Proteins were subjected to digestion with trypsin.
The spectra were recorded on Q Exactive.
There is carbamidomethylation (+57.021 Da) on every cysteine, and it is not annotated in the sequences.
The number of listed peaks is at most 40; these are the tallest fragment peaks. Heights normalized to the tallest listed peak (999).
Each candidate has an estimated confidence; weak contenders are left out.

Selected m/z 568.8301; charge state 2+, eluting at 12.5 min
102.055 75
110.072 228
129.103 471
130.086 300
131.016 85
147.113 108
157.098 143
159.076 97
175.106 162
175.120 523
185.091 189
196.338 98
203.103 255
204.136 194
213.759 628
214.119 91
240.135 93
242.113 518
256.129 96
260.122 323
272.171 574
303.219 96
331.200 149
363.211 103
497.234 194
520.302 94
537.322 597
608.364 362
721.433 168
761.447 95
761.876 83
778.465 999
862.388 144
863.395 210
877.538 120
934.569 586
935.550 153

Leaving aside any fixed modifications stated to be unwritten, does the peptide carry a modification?
None to report.

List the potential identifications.
TTGVGLAPHKR
Confidence in the match: firm

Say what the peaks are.
110.072 is imm(H) | 129.103 is int. GV-CO | 157.098 is int. GV | 159.076 is int. TG | 175.106 is a2 | 175.120 is y1 | 185.091 is b2-H2O | 203.103 is b2 | 214.119 is int. GVG | 242.113 is b3-H2O | 260.122 is b3 | 303.219 is y2 | 520.302 is y4-NH3 | 537.322 is y4 | 608.364 is y5 | 721.433 is y6 | 761.447 is y7-NH3 | 778.465 is y7 | 877.538 is y8 | 934.569 is y9

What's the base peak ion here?
Ion: y7. m/z: 778.465. Corresponds to the last 7 residues (GLAPHKR), charge 1+.

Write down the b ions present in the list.
b2 and b3.